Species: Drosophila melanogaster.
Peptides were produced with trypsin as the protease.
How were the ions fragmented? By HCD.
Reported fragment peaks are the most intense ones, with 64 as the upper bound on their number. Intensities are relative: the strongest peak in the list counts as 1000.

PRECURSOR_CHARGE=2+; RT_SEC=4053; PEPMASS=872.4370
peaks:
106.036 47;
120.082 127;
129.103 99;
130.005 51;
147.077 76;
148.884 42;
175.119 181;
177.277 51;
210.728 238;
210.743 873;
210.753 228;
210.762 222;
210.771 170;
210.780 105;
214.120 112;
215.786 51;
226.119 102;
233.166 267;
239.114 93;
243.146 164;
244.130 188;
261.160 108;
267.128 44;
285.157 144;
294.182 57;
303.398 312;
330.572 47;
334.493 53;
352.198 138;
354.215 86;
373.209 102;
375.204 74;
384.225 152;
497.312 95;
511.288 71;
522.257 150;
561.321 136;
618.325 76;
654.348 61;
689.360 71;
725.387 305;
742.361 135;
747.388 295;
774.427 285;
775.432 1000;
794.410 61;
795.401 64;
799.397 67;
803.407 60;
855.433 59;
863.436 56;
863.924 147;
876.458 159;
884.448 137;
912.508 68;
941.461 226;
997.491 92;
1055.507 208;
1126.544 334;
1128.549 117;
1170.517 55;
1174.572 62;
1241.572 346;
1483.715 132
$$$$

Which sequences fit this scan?
FINKDANGHGELC(+57.02)IR
Estimated confidence: firm, 99%

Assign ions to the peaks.
175.119 [y1]; 561.321 [y4]; 747.388 [y6]; 884.448 [y7]; 941.461 [y8]; 1055.507 [y9]; 1126.544 [y10]; 1241.572 [y11]; 1483.715 [y13]; 742.361 [y13++]; 261.160 [b2]; 375.204 [b3]; 618.325 [b5]; 689.360 [b6]; 803.407 [b7]; 997.491 [b9]; 243.146 [b2-H2O]; 233.166 [a2]; 863.436 [precursor-H2O++]; 863.924 [precursor-NH3++]; 120.082 [immonium F]

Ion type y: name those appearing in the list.
y1, y4, y6, y7, y8, y9, y10, y11 and y13.

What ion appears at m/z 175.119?
Ion y1 is the peak at m/z 175.119: the last residue (R), charge 1+.

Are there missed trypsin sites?
Number missed: 1, directly after K4.

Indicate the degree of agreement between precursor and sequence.
We calculate m/z 872.4334, so the error is +4.1 ppm.